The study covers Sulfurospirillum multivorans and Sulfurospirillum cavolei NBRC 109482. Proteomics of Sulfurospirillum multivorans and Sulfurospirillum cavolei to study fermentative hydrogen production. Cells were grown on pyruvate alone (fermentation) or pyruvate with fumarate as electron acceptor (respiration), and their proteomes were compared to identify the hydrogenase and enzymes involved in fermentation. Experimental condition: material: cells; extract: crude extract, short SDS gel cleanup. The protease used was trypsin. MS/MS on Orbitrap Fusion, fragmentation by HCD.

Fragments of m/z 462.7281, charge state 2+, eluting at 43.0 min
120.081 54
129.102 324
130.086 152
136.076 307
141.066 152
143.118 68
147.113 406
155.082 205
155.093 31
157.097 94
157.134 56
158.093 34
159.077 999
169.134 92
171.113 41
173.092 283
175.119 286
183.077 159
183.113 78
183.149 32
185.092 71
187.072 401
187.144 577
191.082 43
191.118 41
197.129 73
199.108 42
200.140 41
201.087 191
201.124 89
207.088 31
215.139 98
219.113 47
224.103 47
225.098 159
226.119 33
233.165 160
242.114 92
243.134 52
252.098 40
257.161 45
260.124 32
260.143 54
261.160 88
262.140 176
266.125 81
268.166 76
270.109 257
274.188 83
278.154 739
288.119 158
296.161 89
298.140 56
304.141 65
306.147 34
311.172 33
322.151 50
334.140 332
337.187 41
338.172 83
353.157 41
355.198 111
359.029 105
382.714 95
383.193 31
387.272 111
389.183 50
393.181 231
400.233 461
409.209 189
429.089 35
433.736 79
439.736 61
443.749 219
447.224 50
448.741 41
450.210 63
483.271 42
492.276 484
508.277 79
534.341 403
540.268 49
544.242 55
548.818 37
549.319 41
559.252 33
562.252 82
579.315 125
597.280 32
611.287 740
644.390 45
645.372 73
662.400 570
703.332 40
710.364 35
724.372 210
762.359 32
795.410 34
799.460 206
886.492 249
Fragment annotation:
  120.081 immonium F
  129.102 y1-18
  130.086 y1-17
  147.113 y1
  173.092 a2
  183.077 b2-18
  201.087 b2
  260.143 y2-18
  278.154 y2
  296.161 b3-18
  306.147 y5^2+
  334.140 FAD internal
  393.181 y3
  447.224 LFAD internal
  611.287 y5
  724.372 y6
  795.410 y7
Proposed sequence: EALFADMK
Conf.: almost certain, 99%
Alternatives: nothing close
Formula: C41H65N9O13S; Error: -0.7 ppm; Explained intensity: 28%; Bonds covered: 6 of 7; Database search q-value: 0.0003; Measured neutral mass: 923.442 Da; Residues the ladder does not order: F4-A5
Probable second peptide in the scan: DATLPSHQFLVR, 3+, precursor 461.92. Ions: y1 175.119, b2 187.072, y2 274.188, b3 288.119, y3 387.272, y4 534.341, y5 662.400, y6 799.460, y7 886.492